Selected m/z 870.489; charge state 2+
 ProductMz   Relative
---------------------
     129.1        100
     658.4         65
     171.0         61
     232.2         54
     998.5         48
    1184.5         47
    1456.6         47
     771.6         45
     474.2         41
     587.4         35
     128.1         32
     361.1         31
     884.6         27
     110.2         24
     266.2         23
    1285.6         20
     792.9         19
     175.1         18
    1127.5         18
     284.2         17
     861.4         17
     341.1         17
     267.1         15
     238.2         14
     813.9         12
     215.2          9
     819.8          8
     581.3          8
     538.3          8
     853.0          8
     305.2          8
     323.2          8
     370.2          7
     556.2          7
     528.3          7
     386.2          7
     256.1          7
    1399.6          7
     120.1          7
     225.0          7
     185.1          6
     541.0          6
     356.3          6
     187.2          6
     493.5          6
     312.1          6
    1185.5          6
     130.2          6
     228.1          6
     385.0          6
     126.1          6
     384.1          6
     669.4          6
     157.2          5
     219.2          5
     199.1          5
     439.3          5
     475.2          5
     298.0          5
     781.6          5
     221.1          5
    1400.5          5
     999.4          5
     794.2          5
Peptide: [Acetyl]-LKGNTGENLLALLEGR
P(correct): 0.85
Modifications: acetylation on the N-terminus
Theoretical neutral mass: 1738.9577 Da
Intensity explained: 64%
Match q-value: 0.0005
Observed mass: 1738.963 Da
Order not shown by the fragments: none
Fragment matches: a1 = 128.1, y1-H2O = 157.2, y1 = 175.1, y2-NH3 = 215.2, y2 = 232.2, a2 = 256.1, b2-H2O = 266.2, b2 = 284.2, b3-H2O = 323.2, b3 = 341.1, y3 = 361.1, y4 = 474.2, y4 iso1 = 475.2, a5 = 528.3, b5-H2O = 538.3, b5 = 556.2, y5 = 587.4, y6 = 658.4, y7 = 771.6, y15²⁺ = 792.9, prec-H2O²⁺ = 861.4, y8 = 884.6, y9 = 998.5, y9 iso1 = 999.4, y10 = 1127.5, y11 = 1184.5, y11 iso1 = 1185.5, y12 = 1285.6, y13 = 1399.6, y13 iso1 = 1400.5, y14 = 1456.6

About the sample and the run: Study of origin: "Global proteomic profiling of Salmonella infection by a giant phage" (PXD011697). The sample derives from Salmonella phage SPN3US. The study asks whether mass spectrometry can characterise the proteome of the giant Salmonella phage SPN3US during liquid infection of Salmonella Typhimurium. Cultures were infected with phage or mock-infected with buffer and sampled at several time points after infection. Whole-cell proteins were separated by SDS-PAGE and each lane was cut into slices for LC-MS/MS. Proteolytic enzyme: trypsin. Tandem mass spectra were obtained on Orbitrap Fusion Lumos. The fragment scans are low resolution (about ±0.5 m/z).